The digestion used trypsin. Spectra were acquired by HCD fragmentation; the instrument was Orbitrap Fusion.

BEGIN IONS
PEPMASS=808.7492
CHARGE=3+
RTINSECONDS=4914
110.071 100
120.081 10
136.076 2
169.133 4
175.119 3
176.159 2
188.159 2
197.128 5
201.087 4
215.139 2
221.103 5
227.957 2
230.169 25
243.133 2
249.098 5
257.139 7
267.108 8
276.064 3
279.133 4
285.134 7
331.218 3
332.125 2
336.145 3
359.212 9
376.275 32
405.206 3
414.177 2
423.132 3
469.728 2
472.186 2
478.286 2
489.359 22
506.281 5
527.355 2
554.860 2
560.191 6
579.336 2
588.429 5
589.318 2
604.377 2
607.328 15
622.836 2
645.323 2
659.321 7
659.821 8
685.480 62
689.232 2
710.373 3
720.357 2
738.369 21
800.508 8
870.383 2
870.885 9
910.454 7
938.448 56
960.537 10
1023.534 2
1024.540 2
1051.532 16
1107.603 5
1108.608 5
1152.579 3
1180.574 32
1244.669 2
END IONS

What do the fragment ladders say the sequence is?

Precursor m/z = 808.7492, charge = 3+, neutral mass = 2423.226 Da.

y series, C-terminal end first, starting from the mass of water plus a proton (19.018):
y1 376.275: +357.257 = K(+229.16)
y2 489.359: +113.084 = L/I
y3 588.429: +99.070 = V
y4 685.480: +97.051 = P
y5 800.508: +115.028 = D
y6 960.537: +160.029 = C(+57.02)
y7 1107.603: +147.066 = F
y8 1244.669: +137.066 = H
Delta (MH+ - last y): 1179.56 = a stretch that the mass alone does not identify

The b-ion series, read from the N-terminus, with a start of 1.007 (one proton):
b1 359.212: +358.205 = E with the terminal +229.16
b2 506.281: +147.069 = F
b3 607.328: +101.047 = T
b4 738.369: +131.041 = M
b6 938.448: +200.079 = a gap (could be A + E, in either order)
b7 1051.532: +113.084 = L/I
b8 1180.574: +129.042 = E

So far the sequence reads (+229.16)-EFTM[gap 200.079]LEHFC(+57.02)DPVLK(+229.16), with masses in place of the unread parts. Read L as L or I.

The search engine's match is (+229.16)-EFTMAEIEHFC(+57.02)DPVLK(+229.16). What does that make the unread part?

200.079 = AE (calculated 200.080)
The peptide's calculated mass is 2423.227 Da.

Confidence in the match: 99%
Explained peaks:
* 376.275 = y1 +K(+229.16)
* 489.359 = y2 +L
* 588.429 = y3 +V
* 685.480 = y4 +P
* 800.508 = y5 +D
* 960.537 = y6 +C(+57.02)
* 1107.603 = y7 +F
* 1244.669 = y8 +H
* 622.836 = y8++
* 359.212 = b1 +(+229.16)-E
* 506.281 = b2 +F
* 607.328 = b3 +T
* 738.369 = b4 +M
* 938.448 = b6 +AE
* 1051.532 = b7 +I
* 1180.574 = b8 +E
* 659.321 = b9++ +H
* 870.383 = b12++ +FC(+57.02)D
* 589.318 = b3-H2O
* 720.357 = b4-H2O
* 331.218 = a1
* 478.286 = a2
* 579.336 = a3
* 710.373 = a4
* 910.454 = a6
* 1023.534 = a7
* 1152.579 = a8
* 169.133 = internal-PV-CO
* 197.128 = internal-PV
* 201.087 = internal-AE
* 215.139 = internal-EI-CO
* 243.133 = internal-EI
* 249.098 = internal-EH-H2O
* 257.139 = internal-HF-CO
* 267.108 = internal-EH
* 276.064 = internal-C(+57.02)D
* 285.134 = internal-HF
* 332.125 = internal-MAE
* 414.177 = internal-EHF
* 423.132 = internal-FC(+57.02)D
* 472.186 = internal-C(+57.02)DPV
* 560.191 = internal-HFC(+57.02)D
* 110.071 = immonium H
* 120.081 = immonium F
* 230.169 = intact tag
* 659.821 = b9++ 13C
* 1024.540 = a7 13C
* 1108.608 = y7 13C